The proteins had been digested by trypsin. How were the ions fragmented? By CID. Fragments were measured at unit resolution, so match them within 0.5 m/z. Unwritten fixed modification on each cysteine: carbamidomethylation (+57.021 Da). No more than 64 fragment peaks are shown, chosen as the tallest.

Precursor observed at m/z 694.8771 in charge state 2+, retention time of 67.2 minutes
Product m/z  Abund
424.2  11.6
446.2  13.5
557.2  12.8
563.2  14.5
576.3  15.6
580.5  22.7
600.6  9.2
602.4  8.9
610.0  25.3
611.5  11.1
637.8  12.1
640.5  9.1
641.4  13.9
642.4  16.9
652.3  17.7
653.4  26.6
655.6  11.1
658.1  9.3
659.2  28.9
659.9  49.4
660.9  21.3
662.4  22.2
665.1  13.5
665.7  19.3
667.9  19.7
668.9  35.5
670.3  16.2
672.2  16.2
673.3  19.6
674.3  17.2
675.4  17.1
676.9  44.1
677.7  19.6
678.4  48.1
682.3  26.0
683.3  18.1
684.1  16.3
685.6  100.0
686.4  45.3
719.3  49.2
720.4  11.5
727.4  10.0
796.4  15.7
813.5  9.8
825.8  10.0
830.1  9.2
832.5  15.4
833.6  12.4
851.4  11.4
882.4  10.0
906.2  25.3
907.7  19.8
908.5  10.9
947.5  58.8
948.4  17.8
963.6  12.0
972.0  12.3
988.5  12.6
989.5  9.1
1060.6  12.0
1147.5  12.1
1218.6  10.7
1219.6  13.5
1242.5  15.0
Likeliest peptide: AVASIDLGSEWLK
Match probability: 0.99
Share of listed intensity explained: 35% | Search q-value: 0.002
Fragment matches: parent-H2O++ 685.6, y8+ 947.5, y6+ 719.3, y11++ 610.0, y5+ 662.4, y8+ 13C 948.4, b7-H2O+ 652.3, b7+ 670.3, b9-H2O+ 796.4, y7+ 832.5, b12+ 1242.5, y3+ 446.2, b6+ 557.2, y10+ 1147.5, y9+ 1060.6, b5-H2O+ 424.2, y6+ 13C 720.4, y11+ 1218.6, b8+ 727.4